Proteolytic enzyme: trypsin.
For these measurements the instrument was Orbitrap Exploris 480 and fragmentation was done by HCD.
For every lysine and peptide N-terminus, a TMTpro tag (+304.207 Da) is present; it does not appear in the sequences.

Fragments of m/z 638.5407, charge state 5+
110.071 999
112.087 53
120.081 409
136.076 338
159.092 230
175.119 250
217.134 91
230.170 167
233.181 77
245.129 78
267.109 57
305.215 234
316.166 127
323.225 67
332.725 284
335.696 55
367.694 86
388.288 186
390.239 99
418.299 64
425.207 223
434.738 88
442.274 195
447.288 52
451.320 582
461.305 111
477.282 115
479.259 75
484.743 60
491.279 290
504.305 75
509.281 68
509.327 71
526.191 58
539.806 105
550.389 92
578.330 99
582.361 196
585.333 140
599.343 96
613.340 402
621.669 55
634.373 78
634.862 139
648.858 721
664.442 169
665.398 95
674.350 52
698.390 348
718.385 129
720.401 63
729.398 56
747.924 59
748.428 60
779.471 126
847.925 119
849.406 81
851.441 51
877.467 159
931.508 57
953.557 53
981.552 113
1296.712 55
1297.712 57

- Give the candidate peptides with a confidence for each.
  FREMIPFAVVGSDHEYQVN[Deamidated]GKR, 99%

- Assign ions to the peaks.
  110.071: H immonium | 112.087: R-NH3 immonium | 120.081: F immonium | 136.076: Y immonium | 175.119: y1+ | 217.134: internal PF-CO | 245.129: internal PF | 267.109: internal HE | 305.215: tag ion | 316.166: internal PFA | 332.725: y3++ | 390.239: y4++ | 434.738: b4++ | 479.259: y9+++ | 491.279: b5++ | 539.806: b6++ | 585.333: y7++ | 613.340: b7++ | 648.858: b8++ | 664.442: y3+ | 698.390: b9++ | 718.385: y9++ | 720.401: b3-NH3+ | 747.924: b10++ | 748.428: b10++ isotope | 779.471: y4+ | 847.925: y12++ | 851.441: b4-NH3+ | 877.467: b13++ | 953.557: a5+ | 981.552: b5+ | 1296.712: b8+ | 1297.712: b8+ isotope

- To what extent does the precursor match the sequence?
  The deviation from the calculated m/z of 638.5420 is -2.0 ppm.

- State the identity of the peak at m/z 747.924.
  The peak at m/z 747.924 is b10++: the first 10 residues (FREMIPFAVV), charge 2+.

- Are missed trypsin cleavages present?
  It contains 2, located after R2 and K21.

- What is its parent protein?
  Septin-9 (SEPTIN9, Q9UHD8), residues 491 to 512.